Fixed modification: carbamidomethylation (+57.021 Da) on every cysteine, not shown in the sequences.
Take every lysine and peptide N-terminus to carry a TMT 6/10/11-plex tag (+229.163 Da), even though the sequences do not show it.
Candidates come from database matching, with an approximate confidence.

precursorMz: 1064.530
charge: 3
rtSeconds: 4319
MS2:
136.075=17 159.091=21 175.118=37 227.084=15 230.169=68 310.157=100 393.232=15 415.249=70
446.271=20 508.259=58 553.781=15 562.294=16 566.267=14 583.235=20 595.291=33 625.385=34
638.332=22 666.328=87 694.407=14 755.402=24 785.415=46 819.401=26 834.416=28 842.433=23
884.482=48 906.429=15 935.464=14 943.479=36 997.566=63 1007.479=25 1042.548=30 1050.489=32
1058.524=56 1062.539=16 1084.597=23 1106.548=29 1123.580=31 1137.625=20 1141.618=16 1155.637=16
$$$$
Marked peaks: 175.118 -> y(1), 566.267 -> y(4), 393.232 -> b(1), 508.259 -> b(2), 595.291 -> b(3), 666.328 -> b(4), 834.416 -> b(6), 935.464 -> b(7), 1050.489 -> b(8), 1062.539 -> y(17)-18^2+, 638.332 -> a(4), 1058.524 -> precursor-18^3+, 136.075 -> imm. Y, 159.091 -> imm. W, 230.169 -> intact tag
Likeliest peptide: YDSAPATDGSGTALGWTVAW(diox)KNNYR
Assignment confidence: 0.20
Runners-up: YDSAPATDGSGTALGW(diox)TVAWKNNYR (confidence 0.15)
The peaks do not settle the modification site.
Neutral mass: 3190.568 Da

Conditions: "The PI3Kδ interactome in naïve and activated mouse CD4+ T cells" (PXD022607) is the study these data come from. This sample is of Mus musculus origin. The sample: material: CD4+ T cell blasts; extract: streptavidin affinity purification; mixed: p110δ-AviTag vs control pull-down, unstimulated vs TCR-stimulated. Proteolytic enzyme: trypsin. The measurements used Q Exactive Plus as the mass spectrometer and HCD for fragmentation.